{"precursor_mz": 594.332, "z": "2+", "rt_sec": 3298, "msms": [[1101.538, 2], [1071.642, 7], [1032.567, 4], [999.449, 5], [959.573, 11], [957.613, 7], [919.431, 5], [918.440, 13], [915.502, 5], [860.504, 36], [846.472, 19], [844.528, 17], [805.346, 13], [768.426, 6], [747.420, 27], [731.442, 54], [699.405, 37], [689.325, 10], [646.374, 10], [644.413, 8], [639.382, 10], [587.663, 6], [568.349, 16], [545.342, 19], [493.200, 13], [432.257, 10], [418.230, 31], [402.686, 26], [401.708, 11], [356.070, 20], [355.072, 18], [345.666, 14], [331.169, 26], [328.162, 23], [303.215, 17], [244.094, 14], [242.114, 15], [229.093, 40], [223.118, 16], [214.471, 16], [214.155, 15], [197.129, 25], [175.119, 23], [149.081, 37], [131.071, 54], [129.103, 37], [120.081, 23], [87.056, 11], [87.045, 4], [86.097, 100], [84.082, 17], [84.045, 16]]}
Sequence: NNVLTMQIVR
Conf.: almost certain
Mods: none | Calculated mass: 1186.6492 Da | Matched intensity: 29% | Protein match: Mitochondrial import receptor subunit TOM40, putative (PF3D7_0617000, C6KT11) | Position in protein: 257-266 | Taxon: Plasmodium falciparum | Order taken from the database: M6-V9
Fragment assignments: 86.097 = immonium L/I | 229.093 = b2+ | 860.504 = y7+ | 747.420 = y6+ | 328.162 = b3+ | 175.119 = y1+ | 84.045 = immonium Q-NH3 | 959.573 = y8+ | 87.056 = a1+ | 646.374 = y5+

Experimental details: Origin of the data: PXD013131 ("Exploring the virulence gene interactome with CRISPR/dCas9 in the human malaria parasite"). The sample was obtained from Plasmodium falciparum 3D7. The study identifies proteins associated with var virulence gene regulatory elements in Plasmodium falciparum by targeting a tagged, catalytically inactive Cas9 to var promoters or introns, cross-linking, and immunoprecipitating chromatin for label-free proteomics. A non-targeted dCas9 strain served as background control, with replicate immunoprecipitations per strain. Conditions of this sample: strain: 3D7. The protein sample was treated with trypsin for digestion. Fragment spectra were generated by HCD and measured on Q Exactive HF-X.